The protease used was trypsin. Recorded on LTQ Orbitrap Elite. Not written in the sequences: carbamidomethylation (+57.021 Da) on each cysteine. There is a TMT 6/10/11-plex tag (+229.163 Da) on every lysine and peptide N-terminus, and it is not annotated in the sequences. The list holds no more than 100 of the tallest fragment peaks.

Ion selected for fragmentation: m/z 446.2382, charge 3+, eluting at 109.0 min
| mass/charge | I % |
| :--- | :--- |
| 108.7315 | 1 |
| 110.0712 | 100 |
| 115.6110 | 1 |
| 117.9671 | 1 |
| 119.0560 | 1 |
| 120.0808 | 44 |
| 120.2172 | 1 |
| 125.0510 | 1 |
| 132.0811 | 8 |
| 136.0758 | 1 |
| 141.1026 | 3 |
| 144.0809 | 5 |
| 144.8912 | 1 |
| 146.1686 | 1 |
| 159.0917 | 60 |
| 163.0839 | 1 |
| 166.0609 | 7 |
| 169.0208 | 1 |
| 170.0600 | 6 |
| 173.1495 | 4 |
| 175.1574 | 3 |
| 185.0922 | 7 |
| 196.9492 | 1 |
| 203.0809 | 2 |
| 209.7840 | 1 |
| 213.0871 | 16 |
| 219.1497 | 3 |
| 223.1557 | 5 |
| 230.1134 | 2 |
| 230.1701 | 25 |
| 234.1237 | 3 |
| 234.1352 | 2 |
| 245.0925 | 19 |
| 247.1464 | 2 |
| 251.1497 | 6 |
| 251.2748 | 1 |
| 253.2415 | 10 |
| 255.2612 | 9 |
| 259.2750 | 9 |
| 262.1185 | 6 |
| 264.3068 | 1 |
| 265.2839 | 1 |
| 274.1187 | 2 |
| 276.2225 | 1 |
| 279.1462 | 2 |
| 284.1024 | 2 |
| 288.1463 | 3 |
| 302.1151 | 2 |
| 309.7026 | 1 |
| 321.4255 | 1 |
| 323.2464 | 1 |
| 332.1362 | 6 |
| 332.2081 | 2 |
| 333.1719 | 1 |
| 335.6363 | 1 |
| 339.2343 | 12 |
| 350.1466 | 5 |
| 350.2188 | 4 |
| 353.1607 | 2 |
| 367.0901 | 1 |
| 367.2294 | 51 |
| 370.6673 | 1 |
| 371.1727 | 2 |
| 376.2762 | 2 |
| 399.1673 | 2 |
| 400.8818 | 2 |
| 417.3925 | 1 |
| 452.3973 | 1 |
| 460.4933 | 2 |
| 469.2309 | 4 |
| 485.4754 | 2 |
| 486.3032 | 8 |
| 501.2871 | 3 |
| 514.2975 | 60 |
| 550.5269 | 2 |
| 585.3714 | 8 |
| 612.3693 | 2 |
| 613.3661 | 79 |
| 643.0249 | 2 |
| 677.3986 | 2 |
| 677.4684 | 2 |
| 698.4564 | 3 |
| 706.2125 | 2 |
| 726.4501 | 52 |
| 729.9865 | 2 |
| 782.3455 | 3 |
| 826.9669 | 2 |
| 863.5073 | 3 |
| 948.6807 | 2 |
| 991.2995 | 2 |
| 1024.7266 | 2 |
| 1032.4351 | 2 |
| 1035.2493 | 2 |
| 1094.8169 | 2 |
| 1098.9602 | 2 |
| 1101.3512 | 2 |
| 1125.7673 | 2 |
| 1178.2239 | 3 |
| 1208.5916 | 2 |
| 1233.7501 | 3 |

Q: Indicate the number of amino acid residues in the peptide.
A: 9 residues in total.

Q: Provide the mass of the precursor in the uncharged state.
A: Multiplying (m/z − 1.00728) by 3 gives a neutral mass of 1335.693 Da.

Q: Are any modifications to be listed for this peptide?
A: Modifications to report: none.

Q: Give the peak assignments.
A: 262.1185 y2+ +WG, 367.2294 b1+ +H, 514.2975 b2+ +F, 613.3661 b3+ +V, 726.4501 b4+ +I, 863.5073 b5+ +H, 339.2343 a1+, 486.3032 a2+, 585.3714 a3+, 698.4564 a4+, 185.0922 int PD-CO, 213.0871 int PD, 219.1497 int FV-CO, 223.1557 int IH-CO, 247.1464 int FV, 251.1497 int IH, 274.1187 int DW-CO, 302.1151 int DW, 350.1466 int HPD, 350.2188 int VIH, 399.1673 int PDW, 110.0712 immonium H, 120.0808 immonium F, 159.0917 immonium W, 230.1701 whole tag

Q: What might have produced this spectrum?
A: HFVIHPDWG
Conf.: 0.95

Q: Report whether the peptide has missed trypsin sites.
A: None present.

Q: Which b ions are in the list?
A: b1, b2, b3, b4 and b5.

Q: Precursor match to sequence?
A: Since the calculated m/z is 446.2382, the error works out to +0.1 ppm.